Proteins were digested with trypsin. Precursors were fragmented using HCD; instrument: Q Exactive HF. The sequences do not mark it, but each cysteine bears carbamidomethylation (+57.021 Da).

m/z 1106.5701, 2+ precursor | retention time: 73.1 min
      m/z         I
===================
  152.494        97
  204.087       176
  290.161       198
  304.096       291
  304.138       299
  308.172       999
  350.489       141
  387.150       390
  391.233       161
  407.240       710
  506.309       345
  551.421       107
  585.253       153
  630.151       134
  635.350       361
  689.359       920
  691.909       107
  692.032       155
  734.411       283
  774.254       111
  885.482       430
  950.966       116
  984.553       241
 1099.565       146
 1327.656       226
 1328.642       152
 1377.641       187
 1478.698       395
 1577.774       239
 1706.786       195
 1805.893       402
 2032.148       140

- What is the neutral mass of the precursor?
  Evaluating 2 × (m/z − 1.00728) gives 2211.126 Da.

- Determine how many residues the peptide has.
  20 residues long.

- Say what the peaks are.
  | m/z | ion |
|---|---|
| 290.16 | b3-H2O |
| 308.17 | b3 |
| 391.23 | y3 |
| 407.24 | b4 |
| 506.31 | b5 |
| 635.35 | b6 |
| 689.36 | y6 |
| 734.41 | b7 |
| 885.48 | y8 |
| 950.97 | b18-H2O^2+ |
| 984.55 | y9 |
| 1099.57 | y10 |
| 1327.66 | b12 |
| 1377.64 | y12 |
| 1478.70 | y13 |
| 1577.77 | y14 |
| 1805.89 | y16 |

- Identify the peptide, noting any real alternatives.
  GLHVVEVTYDDVPVPNSPFK (99%)

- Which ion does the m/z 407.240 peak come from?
  For m/z 407.240, the assignment is b4: the first 4 residues (GLHV), charge 1+.

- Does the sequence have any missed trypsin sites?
  Missed sites: 0.

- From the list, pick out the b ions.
  b3, b4, b5, b6, b7 and b12.

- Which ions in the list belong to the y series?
  y3, y6, y8, y9, y10, y12, y13, y14 and y16.